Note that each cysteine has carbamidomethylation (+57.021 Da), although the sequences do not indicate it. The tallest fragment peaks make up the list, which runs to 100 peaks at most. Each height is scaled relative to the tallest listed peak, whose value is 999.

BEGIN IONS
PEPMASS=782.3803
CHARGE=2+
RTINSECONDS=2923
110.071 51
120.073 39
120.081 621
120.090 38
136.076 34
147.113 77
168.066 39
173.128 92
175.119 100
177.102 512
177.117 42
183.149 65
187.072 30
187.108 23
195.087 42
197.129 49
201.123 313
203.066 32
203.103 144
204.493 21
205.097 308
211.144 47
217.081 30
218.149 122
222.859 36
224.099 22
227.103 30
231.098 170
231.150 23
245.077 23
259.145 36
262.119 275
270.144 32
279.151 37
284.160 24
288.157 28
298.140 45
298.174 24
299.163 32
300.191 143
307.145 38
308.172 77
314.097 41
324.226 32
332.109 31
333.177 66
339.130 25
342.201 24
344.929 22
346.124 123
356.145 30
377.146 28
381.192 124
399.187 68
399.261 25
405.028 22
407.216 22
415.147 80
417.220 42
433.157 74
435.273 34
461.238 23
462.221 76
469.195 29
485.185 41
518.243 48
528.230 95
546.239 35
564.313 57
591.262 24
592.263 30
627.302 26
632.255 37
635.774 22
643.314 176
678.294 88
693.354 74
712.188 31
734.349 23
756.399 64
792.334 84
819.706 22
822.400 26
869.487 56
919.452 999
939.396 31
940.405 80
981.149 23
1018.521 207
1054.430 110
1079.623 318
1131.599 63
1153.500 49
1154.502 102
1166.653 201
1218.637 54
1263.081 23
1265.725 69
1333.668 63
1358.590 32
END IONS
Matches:
1. TEDSLVPEEEFLR (99%)
Explained intensity: 40%
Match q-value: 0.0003
Precursor neutral mass: 1562.746 Da
Fragment matches:
120.081	imm(F)
175.119	y1
203.103	a2
231.098	b2
300.191	int SLV
314.097	int EDS-H2O
332.109	int EDS
346.124	b3
356.145	int PEE
415.147	b4-H2O
433.157	b4
435.273	y3
485.185	int PEEE
518.243	a5
528.230	b5-H2O
546.239	b5
564.313	y4
627.302	b6-H2O
632.255	int PEEEF
693.354	y5
822.400	y6
919.452	y7
1018.521	y8
1131.599	y9
1218.637	y10
1333.668	y11
Likely co-fragmented peptide: GFGFVDFNSEEDAK (2+, m/z 781.34): y1 147.113, b2 205.097, y2 218.149, b3 262.119, y3 333.177, y4 462.221, y5 591.262, y6 678.294, y7 792.334, y9 1054.430, y10 1153.500

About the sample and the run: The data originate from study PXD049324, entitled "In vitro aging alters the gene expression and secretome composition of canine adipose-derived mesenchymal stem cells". The sample was obtained from Canis lupus familiaris. The study asks how in vitro aging (serial passaging) of canine adipose-derived mesenchymal stem cells changes their gene expression and secretome. Conditioned serum-free medium was collected from cells of six donors at passages 3 and 6 and analysed by LC-MS/MS proteomics. Sample conditions: strain: adipose-derived mesenchymal stem cells; material: secretome (conditioned culture medium); health: healthy donor; medium: serum-free DMEM low glucose, 48 h; extract: TCA/deoxycholate protein precipitation, trypsin digest. Peptides were produced with trypsin as the protease. Recorded on Q Exactive Plus.